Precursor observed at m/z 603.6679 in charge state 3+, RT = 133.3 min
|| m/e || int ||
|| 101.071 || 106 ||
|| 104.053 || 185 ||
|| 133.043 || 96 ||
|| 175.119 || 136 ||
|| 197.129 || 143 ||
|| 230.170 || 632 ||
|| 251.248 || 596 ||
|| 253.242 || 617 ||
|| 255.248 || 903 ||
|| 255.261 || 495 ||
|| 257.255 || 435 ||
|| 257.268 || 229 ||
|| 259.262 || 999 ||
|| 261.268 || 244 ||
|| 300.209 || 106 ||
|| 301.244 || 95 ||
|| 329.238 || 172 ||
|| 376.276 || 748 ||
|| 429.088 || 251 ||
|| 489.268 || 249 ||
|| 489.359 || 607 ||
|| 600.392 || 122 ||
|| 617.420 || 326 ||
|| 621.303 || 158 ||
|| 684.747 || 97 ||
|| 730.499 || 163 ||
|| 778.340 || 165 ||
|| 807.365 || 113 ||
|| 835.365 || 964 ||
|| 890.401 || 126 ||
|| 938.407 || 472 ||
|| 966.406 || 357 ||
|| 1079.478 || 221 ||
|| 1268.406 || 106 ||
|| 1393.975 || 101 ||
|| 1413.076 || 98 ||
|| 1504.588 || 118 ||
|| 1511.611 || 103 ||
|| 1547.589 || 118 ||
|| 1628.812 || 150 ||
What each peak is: y1 +K(+229.16) at 376.28, y2 +L at 489.36, y3 +Q at 617.42, y4 +I at 730.50, b1 +(+229.16)-V at 329.24, b2 +C(+57.02) at 489.27, b4 +C(+57.02)E at 778.34, b5 +G at 835.37, b6 +M at 966.41, b7 +L at 1079.48, y3-NH3 at 600.39, a1 at 301.24, a3 at 621.30, a5 at 807.37, a6 at 938.41, immonium Q at 101.07, immonium M at 104.05, immonium C(cam) at 133.04, tag ion at 230.17
Possible peptides:
#1 (+229.16)-VC(+57.02)C(+57.02)EGMLIQLK(+229.16), firm, 99%
PTMs: a TMT 6/10/11-plex tag on the N-terminus, carbamidomethylation on C2, carbamidomethylation on C3 and a TMT 6/10/11-plex tag on K11 | Chemical formula: C72[13C]8H139N17[15N]2O21S3 | Monoisotopic mass: 1807.9764 Da | Precursor mass error: +3.0 ppm | Matched intensity: 49% | Protein: PAT complex subunit CCDC47 (A0A3Q2CV64) | Order not fixed by the main ion series: C3-E4

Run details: Species: Cyprinodon variegatus. Conditions of this sample: run type: fraction series; material: liver; sex: male; TMT mix: 5 ethinyl estradiol 100 ng/L pools and 5 solvent control (DMSO) pools; time: 7 days exposure. The protease here was trypsin. The mass spectrometer was LTQ Orbitrap Elite.